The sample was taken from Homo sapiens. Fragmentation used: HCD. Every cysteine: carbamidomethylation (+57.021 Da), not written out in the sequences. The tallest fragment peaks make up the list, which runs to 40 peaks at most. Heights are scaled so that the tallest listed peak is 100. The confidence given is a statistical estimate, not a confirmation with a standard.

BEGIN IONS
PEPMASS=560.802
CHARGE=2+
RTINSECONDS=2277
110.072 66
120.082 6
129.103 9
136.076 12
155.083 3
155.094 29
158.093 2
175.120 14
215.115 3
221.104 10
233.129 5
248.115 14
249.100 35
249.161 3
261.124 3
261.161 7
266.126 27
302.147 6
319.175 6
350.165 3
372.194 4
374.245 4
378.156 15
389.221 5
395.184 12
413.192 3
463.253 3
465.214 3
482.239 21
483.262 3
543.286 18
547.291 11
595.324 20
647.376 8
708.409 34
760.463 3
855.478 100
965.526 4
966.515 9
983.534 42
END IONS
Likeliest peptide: HQFLLYSGR
P(correct): 99%
PTMs: none | Elemental formula: C52H77N15O13 | Intensity explained: 78% | Taxon: Homo sapiens | Observed mass: 1119.589 Da | Residues whose order the peaks leave open: S7-G8
Fragment assignments:
175.120 → y1 +R
319.175 → y3 +SG
482.239 → y4 +Y
595.324 → y5 +L
708.409 → y6 +L
855.478 → y7 +F
983.534 → y8 +Q
266.126 → b2 +HQ
413.192 → b3 +F
158.093 → y1-NH3
215.115 → y2-NH3
302.147 → y3-NH3
465.214 → y4-NH3
965.526 → y8-H2O
966.515 → y8-NH3
483.262 → y8-H2O(2+)
248.115 → b2-H2O
249.100 → b2-NH3
395.184 → b3-H2O
261.161 → internal FL
374.245 → internal FLL
389.221 → internal QFL
110.072 → imm H
120.082 → imm F
136.076 → imm Y